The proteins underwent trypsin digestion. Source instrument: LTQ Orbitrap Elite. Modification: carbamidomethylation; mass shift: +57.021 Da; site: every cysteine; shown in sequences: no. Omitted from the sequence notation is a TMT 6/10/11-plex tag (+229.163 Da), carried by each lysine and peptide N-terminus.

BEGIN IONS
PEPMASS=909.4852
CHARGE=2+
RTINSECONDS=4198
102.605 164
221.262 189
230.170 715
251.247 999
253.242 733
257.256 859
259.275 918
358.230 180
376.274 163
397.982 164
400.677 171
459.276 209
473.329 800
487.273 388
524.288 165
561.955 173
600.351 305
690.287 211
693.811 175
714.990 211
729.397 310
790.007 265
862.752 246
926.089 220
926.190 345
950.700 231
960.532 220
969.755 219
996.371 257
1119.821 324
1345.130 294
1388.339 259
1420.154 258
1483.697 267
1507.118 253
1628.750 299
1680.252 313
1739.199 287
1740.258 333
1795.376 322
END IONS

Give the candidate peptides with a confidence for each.
QELEESGTQNPK 99%

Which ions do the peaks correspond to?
{"230.170": "cleaved tag", "358.230": "b1", "376.274": "y1", "459.276": "a2", "473.329": "y2", "487.273": "b2", "600.351": "b3", "729.397": "b4", "960.532": "y7"}

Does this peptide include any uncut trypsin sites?
No.